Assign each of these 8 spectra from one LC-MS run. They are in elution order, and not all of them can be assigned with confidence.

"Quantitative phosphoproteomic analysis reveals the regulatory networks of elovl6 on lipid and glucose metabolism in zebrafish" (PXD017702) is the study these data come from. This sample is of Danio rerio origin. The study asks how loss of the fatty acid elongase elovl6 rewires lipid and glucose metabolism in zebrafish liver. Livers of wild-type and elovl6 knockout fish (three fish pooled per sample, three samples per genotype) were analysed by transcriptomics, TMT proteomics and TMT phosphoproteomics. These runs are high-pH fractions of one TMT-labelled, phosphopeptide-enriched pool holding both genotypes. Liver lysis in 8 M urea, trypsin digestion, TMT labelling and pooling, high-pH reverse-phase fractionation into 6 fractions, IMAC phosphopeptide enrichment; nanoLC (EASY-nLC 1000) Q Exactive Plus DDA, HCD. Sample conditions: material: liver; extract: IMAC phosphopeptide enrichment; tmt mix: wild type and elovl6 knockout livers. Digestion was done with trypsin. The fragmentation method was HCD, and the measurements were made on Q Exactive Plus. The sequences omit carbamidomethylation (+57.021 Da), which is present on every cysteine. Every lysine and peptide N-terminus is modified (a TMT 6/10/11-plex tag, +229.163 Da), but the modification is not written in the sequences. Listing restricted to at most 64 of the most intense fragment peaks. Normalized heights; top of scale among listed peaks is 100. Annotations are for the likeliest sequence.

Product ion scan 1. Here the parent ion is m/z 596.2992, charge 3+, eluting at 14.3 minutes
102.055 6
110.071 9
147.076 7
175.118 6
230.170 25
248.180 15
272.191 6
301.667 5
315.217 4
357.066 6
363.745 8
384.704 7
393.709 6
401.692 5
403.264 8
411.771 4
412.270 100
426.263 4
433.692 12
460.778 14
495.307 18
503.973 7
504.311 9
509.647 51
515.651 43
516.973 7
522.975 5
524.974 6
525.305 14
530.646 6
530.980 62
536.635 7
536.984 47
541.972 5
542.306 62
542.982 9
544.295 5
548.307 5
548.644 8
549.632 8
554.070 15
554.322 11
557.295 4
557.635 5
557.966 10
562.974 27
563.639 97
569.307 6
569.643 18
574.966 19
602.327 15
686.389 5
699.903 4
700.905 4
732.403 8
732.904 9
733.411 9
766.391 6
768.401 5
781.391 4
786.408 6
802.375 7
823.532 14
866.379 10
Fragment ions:
m/z 175.12: y1+
m/z 315.22: y3++
m/z 363.75: y4++
m/z 823.53: y5+
m/z 412.27: y5++
m/z 544.30: y7++
m/z 495.31: y7-H3PO4++
m/z 602.33: b3-H3PO4+
m/z 301.67: b3-H3PO4++
m/z 866.38: b5-H3PO4+
m/z 433.69: b5-H3PO4++
m/z 563.64: p-H3PO4+++
m/z 574.97: p-CH4SO+++
m/z 230.17: intact tag
Match: RM[Oxidation]S[Phospho]PS[Phospho]PPPKR
Confidence in the match: very high
Modified residues: oxidation on M2, phosphorylation on S3 and phosphorylation on S5
Molecular formula: C65[13C]8H127N19[15N]2O24P2S
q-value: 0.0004

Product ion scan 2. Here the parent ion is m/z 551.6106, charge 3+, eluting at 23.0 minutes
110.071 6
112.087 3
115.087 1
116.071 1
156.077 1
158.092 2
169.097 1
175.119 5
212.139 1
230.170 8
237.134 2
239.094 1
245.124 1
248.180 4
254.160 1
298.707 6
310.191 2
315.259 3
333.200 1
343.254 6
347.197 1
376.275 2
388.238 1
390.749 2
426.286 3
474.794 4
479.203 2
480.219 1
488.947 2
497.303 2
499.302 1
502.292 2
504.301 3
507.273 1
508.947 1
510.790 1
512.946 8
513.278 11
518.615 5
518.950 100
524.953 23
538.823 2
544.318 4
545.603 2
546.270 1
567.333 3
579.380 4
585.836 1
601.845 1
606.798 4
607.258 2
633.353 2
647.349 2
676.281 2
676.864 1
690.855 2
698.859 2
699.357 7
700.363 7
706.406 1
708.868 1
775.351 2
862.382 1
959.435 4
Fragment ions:
m/z 175.12: y1+
m/z 479.20: y4+
m/z 607.26: y5+
m/z 343.25: b1+
m/z 298.71: b3++
m/z 390.75: b5++
m/z 158.09: y1-NH3+
m/z 245.12: y2-NH3+
m/z 676.28: y6-H3PO4+
m/z 775.35: y7-H3PO4+
m/z 862.38: y8-H3PO4+
m/z 959.44: y9-H3PO4+
m/z 480.22: y9-H3PO4++
m/z 606.80: y11-H3PO4++
m/z 579.38: b3-NH3+
m/z 474.79: b7-H3PO4++
m/z 538.82: b8-H3PO4++
m/z 567.33: b9-H3PO4++
m/z 647.35: b10-H3PO4++
m/z 315.26: a1+
m/z 518.95: p-H3PO4+++
m/z 545.60: p-H2O+++
m/z 254.16: PR internal
m/z 112.09: imm R-NH3
m/z 230.17: intact tag
Match: IPRPSVS[Phospho]QGCSR
Confidence in the match: very high
Modified residues: phosphorylation on S7
Molecular formula: C62[13C]4H115N21[15N]O23PS
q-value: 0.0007

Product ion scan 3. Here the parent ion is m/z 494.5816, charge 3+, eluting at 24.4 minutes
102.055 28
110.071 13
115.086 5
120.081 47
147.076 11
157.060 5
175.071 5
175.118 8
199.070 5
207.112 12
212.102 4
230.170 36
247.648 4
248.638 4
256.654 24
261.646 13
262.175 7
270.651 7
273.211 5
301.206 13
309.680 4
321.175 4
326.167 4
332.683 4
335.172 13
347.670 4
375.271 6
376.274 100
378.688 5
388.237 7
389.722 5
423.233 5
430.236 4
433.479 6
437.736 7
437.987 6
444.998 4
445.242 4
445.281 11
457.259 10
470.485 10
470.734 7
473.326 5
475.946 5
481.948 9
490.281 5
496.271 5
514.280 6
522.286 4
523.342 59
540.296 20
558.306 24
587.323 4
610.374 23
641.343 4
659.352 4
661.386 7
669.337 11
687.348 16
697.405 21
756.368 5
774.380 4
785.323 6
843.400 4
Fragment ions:
m/z 376.27: y1+
m/z 523.34: y2+
m/z 262.18: y2++
m/z 610.37: y3+
m/z 697.41: y4+
m/z 301.21: b1+
m/z 388.24: b2+
m/z 785.32: b5+
m/z 457.26: b3-H3PO4+
m/z 558.31: b4-H3PO4+
m/z 687.35: b5-H3PO4+
m/z 774.38: b6-H3PO4+
m/z 273.21: a1+
m/z 147.08: SS-CO internal
m/z 157.06: SS-H2O internal
m/z 175.07: SS internal
m/z 102.06: imm E
m/z 120.08: imm F
m/z 230.17: intact tag
Match: ASS[Phospho]TESSFK
Confidence in the match: moderate
Other possibilities: ASST[Phospho]ESSFK (very low)
The site of the modification is ambiguous.

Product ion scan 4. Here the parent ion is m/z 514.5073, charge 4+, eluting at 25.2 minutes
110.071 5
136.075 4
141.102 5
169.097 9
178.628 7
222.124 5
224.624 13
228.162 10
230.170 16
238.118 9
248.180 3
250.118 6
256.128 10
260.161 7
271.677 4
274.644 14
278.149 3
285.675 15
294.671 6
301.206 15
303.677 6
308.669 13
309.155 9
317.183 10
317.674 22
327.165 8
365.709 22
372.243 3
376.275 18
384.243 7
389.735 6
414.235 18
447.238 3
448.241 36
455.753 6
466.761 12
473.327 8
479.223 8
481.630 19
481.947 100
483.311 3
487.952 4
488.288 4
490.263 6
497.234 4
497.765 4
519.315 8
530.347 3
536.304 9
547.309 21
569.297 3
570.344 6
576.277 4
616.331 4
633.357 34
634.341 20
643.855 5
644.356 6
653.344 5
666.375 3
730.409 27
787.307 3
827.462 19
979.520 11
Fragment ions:
m/z 376.28: y1+
m/z 536.30: y2+
m/z 633.36: y3+
m/z 317.18: y3++
m/z 730.41: y4+
m/z 365.71: y4++
m/z 827.46: y5+
m/z 414.24: y5++
m/z 301.21: b1+
m/z 448.24: b2+
m/z 547.31: b3+
m/z 634.34: b4+
m/z 308.67: y3-NH3++
m/z 455.75: y6-H3PO4++
m/z 384.24: b2-CH4SO+
m/z 483.31: b3-CH4SO+
m/z 570.34: b4-CH4SO+
m/z 616.33: b4-H2O+
m/z 519.32: a3+
m/z 238.12: SPA-H2O internal
m/z 256.13: SPA internal
m/z 327.17: PASA internal
m/z 230.17: intact tag
Match: AM[Oxidation]VSPASAST[Phospho]PPPCK
Confidence in the match: moderate
Other possibilities: AM[Oxidation]VSPAS[Phospho]ASTPPPCK (very low); AM[Oxidation]VSPASAS[Phospho]TPPPCK (very low)
The site of the modification is ambiguous.

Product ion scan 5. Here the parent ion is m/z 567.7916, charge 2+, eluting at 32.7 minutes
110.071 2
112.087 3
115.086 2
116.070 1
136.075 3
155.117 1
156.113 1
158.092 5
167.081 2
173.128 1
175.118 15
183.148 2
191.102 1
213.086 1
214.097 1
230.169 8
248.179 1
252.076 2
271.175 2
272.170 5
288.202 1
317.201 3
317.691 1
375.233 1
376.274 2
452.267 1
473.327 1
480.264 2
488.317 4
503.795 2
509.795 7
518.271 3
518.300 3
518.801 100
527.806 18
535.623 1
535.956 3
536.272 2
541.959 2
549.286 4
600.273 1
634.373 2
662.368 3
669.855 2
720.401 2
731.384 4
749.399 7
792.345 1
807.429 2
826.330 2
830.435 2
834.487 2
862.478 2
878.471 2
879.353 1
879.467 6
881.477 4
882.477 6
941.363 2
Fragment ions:
m/z 175.12: y1+
m/z 288.20: y2+
m/z 375.23: y3+
m/z 488.32: y4+
m/z 317.20: b1+
m/z 480.26: b2+
m/z 158.09: y1-NH3+
m/z 271.18: y2-NH3+
m/z 720.40: y6-H3PO4+
m/z 549.29: b3-H3PO4+
m/z 662.37: b4-H3PO4+
m/z 749.40: b5-H3PO4+
m/z 862.48: b6-H3PO4+
m/z 452.27: a2+
m/z 518.80: p-H3PO4++
m/z 112.09: imm R-NH3
m/z 136.08: imm Y
m/z 230.17: intact tag
Match: SYS[Phospho]LSLR
Confidence in the match: low
Other possibilities: SYS[Phospho]LSIR (low)
Leucine and isoleucine cannot be told apart here.

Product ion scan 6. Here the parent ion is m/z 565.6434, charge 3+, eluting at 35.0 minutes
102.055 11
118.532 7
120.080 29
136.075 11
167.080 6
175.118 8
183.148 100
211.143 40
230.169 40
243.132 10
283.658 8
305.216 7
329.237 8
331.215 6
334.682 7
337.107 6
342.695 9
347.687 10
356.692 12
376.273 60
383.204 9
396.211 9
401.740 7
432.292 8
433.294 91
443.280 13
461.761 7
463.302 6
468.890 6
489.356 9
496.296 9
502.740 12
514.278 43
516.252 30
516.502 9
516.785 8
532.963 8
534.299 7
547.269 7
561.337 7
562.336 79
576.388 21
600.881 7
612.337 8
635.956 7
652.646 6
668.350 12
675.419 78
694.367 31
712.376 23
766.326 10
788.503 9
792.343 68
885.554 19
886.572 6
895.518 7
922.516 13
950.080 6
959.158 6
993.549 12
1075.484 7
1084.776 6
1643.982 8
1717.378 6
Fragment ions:
m/z 376.27: y1+
m/z 433.29: y2+
m/z 562.34: y3+
m/z 675.42: y4+
m/z 788.50: y5+
m/z 885.55: y6+
m/z 443.28: y6++
m/z 514.28: b3-H3PO4+
m/z 712.38: b5-H3PO4+
m/z 792.34: b5-H2O+
m/z 922.52: b7-H3PO4+
m/z 183.15: PI-CO internal
m/z 211.14: PI internal
m/z 243.13: LE internal
m/z 102.06: imm E
m/z 230.17: intact tag
Match: SQS[Phospho]PTPILEGK
Confidence in the match: high
Other possibilities: S[Phospho]QSPTPILEGK (very low)
The site of the modification is ambiguous.
Modified residues: phosphorylation on S3
Molecular formula: C66[13C]8H126N15[15N]2O25P

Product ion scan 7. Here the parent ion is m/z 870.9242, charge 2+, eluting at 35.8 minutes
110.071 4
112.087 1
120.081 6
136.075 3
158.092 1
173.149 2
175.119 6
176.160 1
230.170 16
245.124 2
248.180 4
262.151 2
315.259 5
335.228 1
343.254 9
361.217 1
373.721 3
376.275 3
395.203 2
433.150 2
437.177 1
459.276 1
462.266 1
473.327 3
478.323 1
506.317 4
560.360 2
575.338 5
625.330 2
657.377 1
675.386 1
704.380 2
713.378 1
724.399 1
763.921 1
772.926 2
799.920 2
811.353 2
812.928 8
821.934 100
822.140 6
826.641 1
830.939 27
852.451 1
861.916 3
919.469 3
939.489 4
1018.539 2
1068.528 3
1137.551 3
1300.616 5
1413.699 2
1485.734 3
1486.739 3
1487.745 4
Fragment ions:
m/z 175.12: y1+
m/z 262.15: y2+
m/z 361.22: y3+
m/z 462.27: y4+
m/z 625.33: y5+
m/z 724.40: y6+
m/z 852.45: y7+
m/z 939.49: y8+
m/z 1068.53: y9+
m/z 343.25: b1+
m/z 506.32: b2+
m/z 158.09: y1-NH3+
m/z 245.12: y2-NH3+
m/z 1137.55: y10-H3PO4+
m/z 1300.62: y11-H3PO4+
m/z 575.34: b3-H3PO4+
m/z 704.38: b4-H3PO4+
m/z 919.47: b6-H3PO4+
m/z 1018.54: b7-H3PO4+
m/z 315.26: a1+
m/z 478.32: a2+
m/z 821.93: p-H3PO4++
m/z 861.92: p-H2O++
m/z 112.09: imm R-NH3
m/z 136.08: imm Y
m/z 230.17: intact tag
Match: LYS[Phospho]ESQVYTVSR
Confidence in the match: very high
Modified residues: phosphorylation on S3
Molecular formula: C71[13C]4H119N17[15N]O27P

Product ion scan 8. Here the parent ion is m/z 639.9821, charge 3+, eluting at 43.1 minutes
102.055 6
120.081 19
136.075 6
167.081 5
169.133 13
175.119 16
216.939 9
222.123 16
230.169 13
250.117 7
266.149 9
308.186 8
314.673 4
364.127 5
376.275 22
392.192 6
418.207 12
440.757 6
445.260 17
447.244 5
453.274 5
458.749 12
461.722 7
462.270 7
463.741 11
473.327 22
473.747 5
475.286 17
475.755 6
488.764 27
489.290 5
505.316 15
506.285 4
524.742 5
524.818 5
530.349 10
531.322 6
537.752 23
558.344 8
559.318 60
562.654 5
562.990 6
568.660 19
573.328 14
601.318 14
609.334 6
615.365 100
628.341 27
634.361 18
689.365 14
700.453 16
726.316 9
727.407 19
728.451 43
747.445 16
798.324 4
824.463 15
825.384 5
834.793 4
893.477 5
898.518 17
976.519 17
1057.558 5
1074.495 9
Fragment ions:
m/z 175.12: y1+
m/z 462.27: y4+
m/z 559.32: y5+
m/z 726.32: y6+
m/z 825.38: y7+
m/z 461.72: y8++
m/z 445.26: b3+
m/z 558.34: b4+
m/z 615.37: b5+
m/z 728.45: b6+
m/z 628.34: y6-H3PO4+
m/z 314.67: y6-H3PO4++
m/z 727.41: y7-H3PO4+
m/z 824.46: y8-H3PO4+
m/z 898.52: b8-H3PO4+
m/z 530.35: a4+
m/z 700.45: a6+
m/z 364.13: S[Phospho]PV internal
m/z 230.17: intact tag
Match: SAGLGLTS[Phospho]PVS[Phospho]PSSLR
Confidence in the match: high
Modified residues: phosphorylation on S8 and phosphorylation on S11
Molecular formula: C73[13C]4H135N20[15N]O31P2